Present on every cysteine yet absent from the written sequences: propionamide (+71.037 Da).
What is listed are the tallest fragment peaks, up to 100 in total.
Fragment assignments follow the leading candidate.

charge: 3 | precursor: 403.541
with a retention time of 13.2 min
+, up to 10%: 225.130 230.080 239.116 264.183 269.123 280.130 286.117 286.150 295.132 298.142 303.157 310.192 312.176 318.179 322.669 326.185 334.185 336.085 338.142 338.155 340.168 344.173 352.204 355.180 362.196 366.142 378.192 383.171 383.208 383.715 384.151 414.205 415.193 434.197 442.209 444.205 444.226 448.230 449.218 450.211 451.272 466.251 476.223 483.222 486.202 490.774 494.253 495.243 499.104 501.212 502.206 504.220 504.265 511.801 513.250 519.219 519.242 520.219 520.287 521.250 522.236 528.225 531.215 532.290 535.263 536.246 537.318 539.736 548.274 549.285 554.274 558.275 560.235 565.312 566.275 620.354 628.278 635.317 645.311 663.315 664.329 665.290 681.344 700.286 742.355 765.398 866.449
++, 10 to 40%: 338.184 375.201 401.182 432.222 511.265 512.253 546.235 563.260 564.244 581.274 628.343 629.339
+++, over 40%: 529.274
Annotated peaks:
mz,ion
529.274,y(6)
432.222,y(5)
628.343,y(7)
512.253,y(6)-NH3
563.260,b(5)-H2O
564.244,b(5)-NH3
375.201,y(4)
338.184,internal THV
581.274,b(5)
239.116,internal TH
383.171,internal PGGGN
866.449,y(9)
318.179,y(3)
383.208,y(8)(2+)
415.193,y(5)-NH3
765.398,y(8)
230.080,b(2)
451.272,internal ITHV
444.205,b(4)
663.315,b(6)-NH3
286.117,internal GGGN
Call: DNITHVPGGGNK
Probability: 0.99
Calculated mass: 1207.5945 Da | Explained intensity: 53% | Backbone bonds with an ion: 8 of 11 | From protein: Microtubule-associated protein tau (MAPT, P10636) | Location: 675-686 | Protein's organism: Homo sapiens

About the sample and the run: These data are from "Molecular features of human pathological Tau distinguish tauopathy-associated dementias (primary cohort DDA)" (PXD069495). The sample was taken from Homo sapiens. Experimental condition: material: cerebral cortex; clinical group: Alzheimer disease; extract: sarkosyl-insoluble fraction. The enzyme used for digestion was trypsin. Data acquired on timsTOF Pro.